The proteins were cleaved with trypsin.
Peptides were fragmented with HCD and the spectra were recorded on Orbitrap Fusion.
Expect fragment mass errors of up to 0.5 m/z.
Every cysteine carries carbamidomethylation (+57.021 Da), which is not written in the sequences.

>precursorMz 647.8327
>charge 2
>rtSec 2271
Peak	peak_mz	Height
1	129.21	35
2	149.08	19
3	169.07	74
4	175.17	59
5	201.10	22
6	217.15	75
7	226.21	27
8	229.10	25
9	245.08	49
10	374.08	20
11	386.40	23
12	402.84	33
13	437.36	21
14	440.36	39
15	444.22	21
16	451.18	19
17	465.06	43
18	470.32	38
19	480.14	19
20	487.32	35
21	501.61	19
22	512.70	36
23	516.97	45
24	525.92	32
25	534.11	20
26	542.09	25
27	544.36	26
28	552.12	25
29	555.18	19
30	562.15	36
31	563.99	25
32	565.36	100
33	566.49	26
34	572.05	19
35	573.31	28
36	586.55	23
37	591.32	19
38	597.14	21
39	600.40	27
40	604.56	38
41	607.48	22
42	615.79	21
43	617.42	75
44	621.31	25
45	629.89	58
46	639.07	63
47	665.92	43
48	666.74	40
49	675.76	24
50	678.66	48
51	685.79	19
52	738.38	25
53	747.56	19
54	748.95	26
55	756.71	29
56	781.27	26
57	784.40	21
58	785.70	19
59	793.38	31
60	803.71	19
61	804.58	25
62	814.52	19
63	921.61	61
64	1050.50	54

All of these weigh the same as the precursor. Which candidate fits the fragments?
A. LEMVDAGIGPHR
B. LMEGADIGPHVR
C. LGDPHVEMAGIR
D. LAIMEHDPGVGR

Best fit: B
Number of matched b and y ions: 4 for A, 11 for B, 3 for C and 3 for D.

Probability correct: 99%
What each peak is:
175.17  y1
217.15  a2
245.08  b2
374.08  b3
525.92  y10++
565.36  y5
566.49  y5 M+1
591.32  y11++
617.42  b6
639.07  precursor-H2O++
678.66  y6
793.38  y7
921.61  y9
1050.50  y10